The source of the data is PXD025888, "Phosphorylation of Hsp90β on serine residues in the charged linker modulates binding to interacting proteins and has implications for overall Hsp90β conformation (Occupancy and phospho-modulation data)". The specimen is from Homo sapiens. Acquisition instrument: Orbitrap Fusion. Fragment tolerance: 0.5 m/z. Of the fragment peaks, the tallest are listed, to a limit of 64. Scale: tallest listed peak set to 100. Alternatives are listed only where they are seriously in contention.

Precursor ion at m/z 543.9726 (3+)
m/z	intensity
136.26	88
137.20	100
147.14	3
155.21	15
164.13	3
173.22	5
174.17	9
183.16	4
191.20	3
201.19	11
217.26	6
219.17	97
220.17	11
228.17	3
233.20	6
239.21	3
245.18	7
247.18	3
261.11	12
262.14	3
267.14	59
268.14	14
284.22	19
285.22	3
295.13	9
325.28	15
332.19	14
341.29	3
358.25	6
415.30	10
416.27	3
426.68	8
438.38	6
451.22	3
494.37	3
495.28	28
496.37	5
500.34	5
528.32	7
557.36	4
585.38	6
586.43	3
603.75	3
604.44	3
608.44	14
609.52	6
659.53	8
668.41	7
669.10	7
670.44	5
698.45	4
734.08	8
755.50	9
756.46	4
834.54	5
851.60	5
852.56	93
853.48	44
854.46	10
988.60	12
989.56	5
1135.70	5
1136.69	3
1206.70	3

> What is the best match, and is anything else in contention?
#1 YMEAFK[+8.0142]PFLGIGLK[+8.0142] (prob. 99%)

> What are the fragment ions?
y1-H2O = 137.20; y8 = 852.56; imm(Y) = 136.26; a2 = 267.14; y8 M+1 = 853.48; y5 or b4 = 495.28; y1 = 155.21; y3 = 325.28; y6 = 608.44; y9 = 988.60; y7 = 755.50; b2 = 295.13; y12-H2O 2+ = 659.53; y13 2+ = 734.08; y12 2+ = 668.41; y4 = 438.38; y6 M+1 = 609.52; y9 M+1 = 989.56; y7 M+1 = 756.46; y11 = 1206.70

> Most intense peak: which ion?
The ion observed at m/z 137.20 is y1-H2O. It represents the last residue (K), charge 1+ after loss of water.

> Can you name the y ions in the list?
y1, y3, y4, y6, y7, y8, y9, y11, y12 and y13.

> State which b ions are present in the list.
b2.

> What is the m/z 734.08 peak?
The peak at m/z 734.08 is y13 2+: the last 13 residues (MEAFKPFLGIGLK), charge 2+.